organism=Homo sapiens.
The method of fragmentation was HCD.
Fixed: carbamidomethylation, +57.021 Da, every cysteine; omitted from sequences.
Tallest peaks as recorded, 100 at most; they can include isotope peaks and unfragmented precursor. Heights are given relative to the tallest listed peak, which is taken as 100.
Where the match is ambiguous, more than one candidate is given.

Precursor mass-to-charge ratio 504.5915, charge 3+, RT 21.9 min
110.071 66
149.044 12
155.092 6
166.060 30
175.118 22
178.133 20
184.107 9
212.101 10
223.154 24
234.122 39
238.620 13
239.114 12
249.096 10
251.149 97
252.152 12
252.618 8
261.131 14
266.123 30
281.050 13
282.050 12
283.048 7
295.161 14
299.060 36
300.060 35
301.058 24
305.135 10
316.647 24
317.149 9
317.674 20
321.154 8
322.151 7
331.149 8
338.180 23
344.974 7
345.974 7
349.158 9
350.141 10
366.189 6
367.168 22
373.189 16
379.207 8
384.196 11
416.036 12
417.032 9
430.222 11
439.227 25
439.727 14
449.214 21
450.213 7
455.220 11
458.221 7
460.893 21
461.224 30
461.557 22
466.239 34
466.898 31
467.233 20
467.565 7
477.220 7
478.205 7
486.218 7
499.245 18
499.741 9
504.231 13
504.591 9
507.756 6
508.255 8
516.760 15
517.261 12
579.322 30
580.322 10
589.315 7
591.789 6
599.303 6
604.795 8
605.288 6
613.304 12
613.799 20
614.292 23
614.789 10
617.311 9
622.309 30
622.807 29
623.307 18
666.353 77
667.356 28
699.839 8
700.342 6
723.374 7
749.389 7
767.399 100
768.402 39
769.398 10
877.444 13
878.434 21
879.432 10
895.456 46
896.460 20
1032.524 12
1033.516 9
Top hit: LHQTHQTSLQYR (confident)
Modifications: none
Chemical formula: C65H102N22O20
Mass error: -7.5 ppm
Matched intensity: 61%
Residues whose order the peaks leave open: none
Ions assigned: 110.07 = imm. H; 175.12 = y1; 223.15 = a2; 239.11 = internal-TH; 251.15 = b2; 252.15 = b2+i; 266.12 = internal-HQ; 321.15 = y2-NH3; 338.18 = y2; 349.16 = internal-HQT-H2O; 367.17 = internal-HQT; 373.19 = b6(2+); 379.21 = b3; 439.23 = y7-H2O(2+); 439.73 = y7-H2O(2+)+i; 449.21 = y3-NH3; 458.22 = b8-H2O(2+); 466.24 = y3; 466.90 = y11(3+); 467.23 = y11(3+)+i; 467.57 = y11(3+)+2i; 504.23 = internal-HQTH; 504.59 = p(3+); 507.76 = y8-H2O(2+); 508.26 = y8-NH3(2+); 516.76 = y8(2+); 517.26 = y8(2+)+i; 579.32 = y4; 580.32 = y4+i; 589.32 = a5; 599.30 = b5-H2O; 617.31 = b5; 622.31 = y10-H2O(2+); 622.81 = y10-H2O(2+)+i; 623.31 = y10-H2O(2+)+2i; 666.35 = y5; 667.36 = y5+i; 699.84 = y11(2+); 700.34 = y11(2+)+i; 749.39 = y6-H2O; 767.40 = y6; 768.40 = y6+i; 877.44 = y7-H2O; 878.43 = y7-NH3; 879.43 = y7-NH3+i; 895.46 = y7; 896.46 = y7+i; 1032.52 = y8